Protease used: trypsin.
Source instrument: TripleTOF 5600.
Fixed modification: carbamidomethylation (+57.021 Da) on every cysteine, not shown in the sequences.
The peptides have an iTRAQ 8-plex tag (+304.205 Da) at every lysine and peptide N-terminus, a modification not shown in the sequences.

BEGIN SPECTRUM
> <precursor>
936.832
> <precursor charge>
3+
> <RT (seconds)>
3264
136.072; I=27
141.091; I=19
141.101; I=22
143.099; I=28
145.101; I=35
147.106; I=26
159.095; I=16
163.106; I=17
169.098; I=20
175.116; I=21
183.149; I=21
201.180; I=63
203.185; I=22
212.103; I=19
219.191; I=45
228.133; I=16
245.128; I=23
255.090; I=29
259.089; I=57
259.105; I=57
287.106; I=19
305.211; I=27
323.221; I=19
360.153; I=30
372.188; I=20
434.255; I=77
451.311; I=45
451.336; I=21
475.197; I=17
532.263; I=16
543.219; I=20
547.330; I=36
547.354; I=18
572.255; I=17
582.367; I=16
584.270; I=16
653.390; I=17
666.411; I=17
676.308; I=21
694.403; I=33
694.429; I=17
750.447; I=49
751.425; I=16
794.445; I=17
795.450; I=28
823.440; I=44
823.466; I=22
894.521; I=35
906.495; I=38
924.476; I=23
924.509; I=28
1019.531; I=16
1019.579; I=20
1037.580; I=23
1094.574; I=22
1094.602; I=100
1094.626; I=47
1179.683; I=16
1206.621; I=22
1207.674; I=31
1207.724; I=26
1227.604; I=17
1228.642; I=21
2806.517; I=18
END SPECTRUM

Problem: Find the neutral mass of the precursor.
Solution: Mass (neutral) 2807.474 Da, computed as (m/z − 1.00728) × 3.

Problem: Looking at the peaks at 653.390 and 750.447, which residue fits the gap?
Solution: Gap of 97.057 observed, consistent with residue mass 97.053 for proline (P).

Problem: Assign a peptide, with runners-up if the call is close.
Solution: ELFETIGIPFDNSFGSPAMK (99%)

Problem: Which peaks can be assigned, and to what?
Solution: 1094.60 b7, 434.26 b1, 750.45 y4, 451.31 y1, 823.44 b4, 906.50 b5-H2O, 547.33 b2, 694.40 b3, 1207.67 b8, 360.15 PFD internal, 924.51 b5, 795.45 a4, 305.21 whole tag, 1037.58 b6, 1019.58 b6-H2O, 666.41 a3, 653.39 y3, 582.37 y2, 1179.68 a8